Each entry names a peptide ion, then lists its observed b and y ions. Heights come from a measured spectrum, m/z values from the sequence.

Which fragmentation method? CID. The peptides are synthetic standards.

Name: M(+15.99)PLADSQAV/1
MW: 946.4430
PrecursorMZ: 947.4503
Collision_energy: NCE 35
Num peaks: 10
358.180 9 b3
429.217 13 b4
519.241 1 y5
544.244 24 b5
590.278 12 y6
631.276 15 b6
703.362 11 y7
759.334 49 b7
800.415 3 y8
830.371 100 b8

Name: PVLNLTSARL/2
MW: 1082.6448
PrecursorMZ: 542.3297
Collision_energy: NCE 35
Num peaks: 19
197.128 28 b2
288.203 6 y2
310.213 15 b3
359.240 8 y3
424.255 20 b4
444.269 4 y8++
446.272 27 y4
476.782 99 b9++
493.803 6 y9++
537.340 1 b5
547.320 32 y5
638.387 6 b6
660.404 31 y6
725.419 7 b7
774.447 54 y7
796.456 1 b8
887.531 100 y8
952.557 2 b9
986.599 7 y9

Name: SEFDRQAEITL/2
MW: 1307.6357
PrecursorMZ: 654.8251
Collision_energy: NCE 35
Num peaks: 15
217.082 23 b2
346.234 2 y3
364.150 11 b3
415.740 7 y7++
473.254 2 y8++
479.177 15 b4
538.754 5 b9++
546.313 2 y5
546.788 100 y9++
589.278 12 b10++
611.309 4 y10++
830.473 33 y7
945.500 45 y8
1076.501 1 b9
1092.568 43 y9

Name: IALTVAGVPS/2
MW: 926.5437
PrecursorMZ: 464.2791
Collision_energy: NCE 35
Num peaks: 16
185.128 5 b2
203.103 100 y2
298.213 6 b3
302.171 4 y3
359.193 18 y4
399.260 5 b4
430.230 41 y5
498.329 41 b5
529.298 5 y6
569.366 13 b6
626.387 5 b7
630.346 9 y7
725.456 99 b8
743.430 3 y8
814.467 1 y9
822.508 3 b9

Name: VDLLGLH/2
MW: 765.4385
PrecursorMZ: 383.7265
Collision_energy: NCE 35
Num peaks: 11
156.077 4 y1
215.103 48 b2
269.161 2 y2
276.679 6 y5++
326.182 62 y3
328.187 25 b3
439.266 41 y4
441.271 18 b4
552.350 100 y5
611.376 2 b6
667.377 18 y6

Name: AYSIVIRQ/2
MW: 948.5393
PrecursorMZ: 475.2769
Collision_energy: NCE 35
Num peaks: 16
147.076 12 y1
235.108 35 b2
258.169 1 y4++
303.178 39 y2
322.140 17 b3
358.227 9 y6++
402.242 6 b7++
416.262 62 y3
435.224 19 b4
439.758 6 y7++
515.330 84 y4
534.292 27 b5
628.414 21 y5
647.376 20 b6
715.446 100 y6
803.477 56 b7

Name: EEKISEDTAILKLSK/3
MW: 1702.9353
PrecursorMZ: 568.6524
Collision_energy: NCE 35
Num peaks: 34
234.145 5 y2
259.092 2 b2
294.708 8 y5++
347.229 17 y3
351.250 30 y6++
358.677 2 b6++
387.187 20 b3
416.190 2 b7++
437.292 80 y8++
466.714 5 b8++
475.324 34 y4
494.806 30 y9++
500.271 6 b4
502.233 6 b9++
558.775 8 b10++
559.327 30 y10++
587.304 3 b5
588.408 66 y5
602.843 100 y11++
615.317 5 b11++
659.385 53 y12++
679.364 3 b12++
701.492 66 y6
716.346 5 b6
723.432 28 y13++
735.906 6 b13++
772.529 20 y7
779.422 17 b14++
787.954 16 y14++
831.373 8 b7
873.577 5 y8
932.421 2 b8
988.604 3 y9
1003.458 3 b9

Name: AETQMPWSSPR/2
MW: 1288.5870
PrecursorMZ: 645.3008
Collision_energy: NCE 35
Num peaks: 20
201.087 3 b2
272.172 23 y2
302.135 4 b3
359.204 14 y3
430.193 6 b4
446.236 9 y4
494.737 3 y8++
545.261 47 y9++
561.234 49 b5
609.782 4 y10++
632.315 5 y5
658.286 2 b6
729.368 100 y6
844.366 6 b7
860.408 26 y7
931.398 9 b8
988.467 6 y8
1018.430 24 b9
1089.515 5 y9
1115.483 2 b10

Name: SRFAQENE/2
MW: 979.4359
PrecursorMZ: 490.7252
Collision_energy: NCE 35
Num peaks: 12
148.060 15 y1
244.140 49 b2
262.103 38 y2
360.177 6 b6++
391.146 48 y3
417.199 75 b7++
462.246 44 b4
519.205 24 y4
590.242 100 y5
719.347 80 b6
737.310 52 y6
833.390 63 b7

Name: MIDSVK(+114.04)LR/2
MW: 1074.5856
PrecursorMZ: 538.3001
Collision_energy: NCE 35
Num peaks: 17
175.119 4 y1
245.132 19 b2
288.203 11 y2
315.208 1 y4++
358.724 1 y5++
360.159 12 b3
416.238 9 y6++
447.191 6 b4
472.780 11 y7++
530.341 59 y3
546.259 3 b5
629.409 13 y4
716.441 20 y5
788.397 6 b6
831.468 100 y6
901.481 7 b7
944.552 5 y7